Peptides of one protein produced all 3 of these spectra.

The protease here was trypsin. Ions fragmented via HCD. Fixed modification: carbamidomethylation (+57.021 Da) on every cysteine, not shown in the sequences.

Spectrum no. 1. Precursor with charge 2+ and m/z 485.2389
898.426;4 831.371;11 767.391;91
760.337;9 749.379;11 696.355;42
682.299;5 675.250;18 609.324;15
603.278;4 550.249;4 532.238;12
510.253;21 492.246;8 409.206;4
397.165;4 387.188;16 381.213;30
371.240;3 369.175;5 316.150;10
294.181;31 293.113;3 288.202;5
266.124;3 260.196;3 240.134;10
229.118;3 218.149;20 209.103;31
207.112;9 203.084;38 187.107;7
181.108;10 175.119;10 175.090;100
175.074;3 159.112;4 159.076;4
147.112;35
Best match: AMASVEYAK [near certain, 99%]
Annotation: a2 = 175.090; y7 = 767.391; y6 = 696.355; b2 = 203.084; y1 = 147.112; y3 = 381.213; y4 = 510.253; y2 = 218.149; ASVE internal = 387.188; y5 = 609.324; y7-H2O = 749.379; SVE internal = 316.150; y4-H2O = 492.246; SV internal = 187.107; y8 = 898.426; SV-CO internal = 159.112; AS internal = 159.076; VE internal = 229.118; EY internal = 293.113
Probable co-eluting peptide: HAGMYDFK (2+), giving b2 = 209.103; b3 = 266.124; y2 = 294.181; b4 = 397.165; y3 = 409.206; b6 = 675.250; y7 = 831.371

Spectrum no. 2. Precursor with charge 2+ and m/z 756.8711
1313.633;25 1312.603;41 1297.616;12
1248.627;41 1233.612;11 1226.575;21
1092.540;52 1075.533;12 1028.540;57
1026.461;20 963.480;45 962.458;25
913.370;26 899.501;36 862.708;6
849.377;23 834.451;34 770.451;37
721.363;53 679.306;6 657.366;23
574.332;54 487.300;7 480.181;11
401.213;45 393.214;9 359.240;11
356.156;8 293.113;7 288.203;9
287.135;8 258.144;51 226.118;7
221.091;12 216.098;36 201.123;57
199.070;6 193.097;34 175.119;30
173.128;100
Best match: SLGYEELM[Oxidation]SQALR [near certain, 99%]
Annotation: a2 = 173.128; y9-CH4SO = 1028.540; b2 = 201.123; y5 = 574.332; y6 = 721.363; y9 = 1092.540; b3 = 258.144; y8 = 963.480; y11-CH4SO = 1248.627; y11 = 1312.603; y7-CH4SO = 770.451; SQ internal = 216.098; y7 = 834.451; GY-CO internal = 193.097; y1 = 175.119; y6-CH4SO = 657.366; b9 = 1026.461; GY internal = 221.091; y3 = 359.240; y2 = 288.203; SQA internal = 287.135; y4 = 487.300; YE internal = 293.113; b6 = 679.306

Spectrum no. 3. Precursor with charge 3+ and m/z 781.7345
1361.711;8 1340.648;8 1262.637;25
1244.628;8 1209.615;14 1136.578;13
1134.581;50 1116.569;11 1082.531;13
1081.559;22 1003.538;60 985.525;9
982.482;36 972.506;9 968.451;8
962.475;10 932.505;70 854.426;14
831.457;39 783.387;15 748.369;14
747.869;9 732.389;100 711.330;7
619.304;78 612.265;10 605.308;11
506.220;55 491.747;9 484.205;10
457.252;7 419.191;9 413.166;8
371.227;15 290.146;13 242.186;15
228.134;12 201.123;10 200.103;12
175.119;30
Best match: LKEPDAEAQVQMATVLISEDR [near certain, 99%]
Annotation: y6 = 732.389; y5 = 619.304; y8 = 932.505; y9 = 1003.538; y4 = 506.220; y10 = 1134.581; y7 = 831.457; b9 = 982.482; y1 = 175.119; y11 = 1262.637; b10 = 1081.559; b3 = 371.227; b7 = 783.387; b2 = 242.186; b14-H2O^2+i = 748.369; b8 = 854.426; b11 = 1209.615; y2 = 290.146; QV internal = 228.134; AQ internal = 200.103; b11^2 = 605.308; y10-H2O = 1116.569; PDAEA internal = 484.205; PDAEAQ internal = 612.265; TV internal = 201.123; y3 = 419.191; y9-H2O = 985.525; b9^2 = 491.747; b14-H2O^2 = 747.869; y12 = 1361.711; EPDA internal = 413.166; y11-H2O = 1244.628; b12 = 1340.648

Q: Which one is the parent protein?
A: Uncharacterized protein (B9G79_03775, A0A1Z3N5J8, Bdellovibrio bacteriovorus).

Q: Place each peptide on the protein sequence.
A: SLGYEELMSQALR (190-202), LKEPDAEAQVQMATVLISEDR (222-242), AMASVEYAK (341-349).

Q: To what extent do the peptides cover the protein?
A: The peptides cover 43 of the 590 residues, i.e. 7%.